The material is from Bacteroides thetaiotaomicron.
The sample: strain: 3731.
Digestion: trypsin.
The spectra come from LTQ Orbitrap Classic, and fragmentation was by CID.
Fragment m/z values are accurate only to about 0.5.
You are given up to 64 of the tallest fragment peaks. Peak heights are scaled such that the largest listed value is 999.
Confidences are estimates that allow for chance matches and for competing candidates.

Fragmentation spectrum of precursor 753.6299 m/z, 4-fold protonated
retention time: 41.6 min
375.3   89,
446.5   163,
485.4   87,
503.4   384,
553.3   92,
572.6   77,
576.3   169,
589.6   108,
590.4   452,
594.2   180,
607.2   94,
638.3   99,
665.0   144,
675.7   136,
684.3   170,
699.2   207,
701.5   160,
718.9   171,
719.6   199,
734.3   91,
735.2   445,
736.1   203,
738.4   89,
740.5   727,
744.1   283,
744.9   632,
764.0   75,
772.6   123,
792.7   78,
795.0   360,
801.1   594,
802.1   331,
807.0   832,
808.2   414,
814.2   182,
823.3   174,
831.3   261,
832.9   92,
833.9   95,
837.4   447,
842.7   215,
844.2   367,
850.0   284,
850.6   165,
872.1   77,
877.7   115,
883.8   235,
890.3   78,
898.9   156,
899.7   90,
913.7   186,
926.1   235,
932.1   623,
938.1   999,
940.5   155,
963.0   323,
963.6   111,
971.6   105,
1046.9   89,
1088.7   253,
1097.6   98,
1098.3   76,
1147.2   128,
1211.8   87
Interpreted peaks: 375.3 [y3], 446.5 [y4], 503.4 [y5], 590.4 [y6], 719.6 [y7], 665.0 [y13++], 772.6 [y15++], 823.3 [y16++], 807.0 [y24+++], 883.8 [y26+++], 938.1 [y27+++], 594.2 [b5], 684.3 [b13++], 735.2 [b14++], 842.7 [b16++], 898.9 [b17++], 963.0 [b18++], 1097.6 [b21++], 1147.2 [b22++], 1211.8 [b23++], 837.4 [b24+++], 913.7 [b27+++], 485.4 [y5-H2O], 701.5 [y7-H2O], 576.3 [b5-H2O], 890.3 [b17-H2O++], 1088.7 [b21-H2O++]
Leading candidate: VTYTEPGM(ox)KGDTATNTLKPATVESGATVR [secure]
Formula: C127H211N35O47S
Mass error: -0.4 ppm
Intensity explained: 47%
From protein: Elongation factor P (efp, Q8A1F7)
Taxon: Bacteroides thetaiotaomicron
Neutral mass: 3010.490 Da